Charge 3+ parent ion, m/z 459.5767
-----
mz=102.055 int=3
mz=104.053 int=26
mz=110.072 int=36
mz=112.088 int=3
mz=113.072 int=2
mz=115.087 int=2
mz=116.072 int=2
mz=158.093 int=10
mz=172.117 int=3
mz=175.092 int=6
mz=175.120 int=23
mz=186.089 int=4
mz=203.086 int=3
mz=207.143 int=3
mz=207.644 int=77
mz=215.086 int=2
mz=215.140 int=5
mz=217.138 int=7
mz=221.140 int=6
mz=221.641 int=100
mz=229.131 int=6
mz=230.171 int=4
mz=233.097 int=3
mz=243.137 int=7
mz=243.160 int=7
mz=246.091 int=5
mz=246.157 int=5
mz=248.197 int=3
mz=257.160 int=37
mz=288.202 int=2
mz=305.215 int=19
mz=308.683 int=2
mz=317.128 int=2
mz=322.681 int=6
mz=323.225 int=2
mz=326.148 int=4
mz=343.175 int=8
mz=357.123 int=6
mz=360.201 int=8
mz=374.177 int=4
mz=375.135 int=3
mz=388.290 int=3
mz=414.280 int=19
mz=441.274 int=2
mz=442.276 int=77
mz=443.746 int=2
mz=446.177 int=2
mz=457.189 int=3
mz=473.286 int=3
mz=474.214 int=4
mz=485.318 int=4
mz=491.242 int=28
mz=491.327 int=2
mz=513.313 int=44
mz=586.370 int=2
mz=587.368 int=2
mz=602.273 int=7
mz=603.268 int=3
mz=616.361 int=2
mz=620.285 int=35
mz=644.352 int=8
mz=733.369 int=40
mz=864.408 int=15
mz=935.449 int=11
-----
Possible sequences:
1. (+304.21)-HAMLEMNAR (secure)
Modifications: a TMTpro tag on the N-terminus
Monoisotopic mass: 1375.7025 Da
Mass error: +4.2 ppm
Bond coverage: 8 of 8
From protein: Citron Rho-interacting kinase (Cit, P49025)
Protein positions: 1169-1177
Taxon: Mus musculus
Observed mass: 1375.708 Da
Order not fixed by the main ion series: none
Fragment annotation:
-----
mz=102.055 int=3 Imm-E
mz=104.053 int=26 Imm-M
mz=110.072 int=36 Imm-H
mz=112.088 int=3 Imm-R-NH3
mz=113.072 int=2 none
mz=115.087 int=2 none
mz=116.072 int=2 none
mz=158.093 int=10 y1-NH3
mz=172.117 int=3 none
mz=175.092 int=6 internal AM-CO
mz=175.120 int=23 y1
mz=186.089 int=4 internal NA
mz=203.086 int=3 internal AM
mz=207.143 int=3 none
mz=207.644 int=77 none
mz=215.086 int=2 none
mz=215.140 int=5 internal LE-CO
mz=217.138 int=7 none
mz=221.140 int=6 none
mz=221.641 int=100 b1++
mz=229.131 int=6 y2-NH3
mz=230.171 int=4 none
mz=233.097 int=3 none
mz=243.137 int=7 internal LE
mz=243.160 int=7 none
mz=246.091 int=5 internal MN
mz=246.157 int=5 y2
mz=248.197 int=3 none
mz=257.160 int=37 b2++
mz=288.202 int=2 none
mz=305.215 int=19 intact tag
mz=308.683 int=2 none
mz=317.128 int=2 internal MNA
mz=322.681 int=6 b3++
mz=323.225 int=2 none
mz=326.148 int=4 none
mz=343.175 int=8 y3-NH3
mz=357.123 int=6 internal EMN-H2O
mz=360.201 int=8 y3
mz=374.177 int=4 internal MLE
mz=375.135 int=3 internal EMN
mz=388.290 int=3 none
mz=414.280 int=19 a1
mz=441.274 int=2 none
mz=442.276 int=77 b1
mz=443.746 int=2 b5++
mz=446.177 int=2 none
mz=457.189 int=3 none
mz=473.286 int=3 none
mz=474.214 int=4 y4-NH3
mz=485.318 int=4 a2
mz=491.242 int=28 y4
mz=491.327 int=2 none
mz=513.313 int=44 b2
mz=586.370 int=2 none
mz=587.368 int=2 none
mz=602.273 int=7 y5-H2O
mz=603.268 int=3 none
mz=616.361 int=2 a3
mz=620.285 int=35 y5
mz=644.352 int=8 b3
mz=733.369 int=40 y6
mz=864.408 int=15 y7
mz=935.449 int=11 y8
-----

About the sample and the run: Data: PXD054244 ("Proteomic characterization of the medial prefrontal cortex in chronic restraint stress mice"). The sample under study is from Mus musculus. Protease for the digest: trypsin. Acquisition instrument: Orbitrap Fusion Lumos.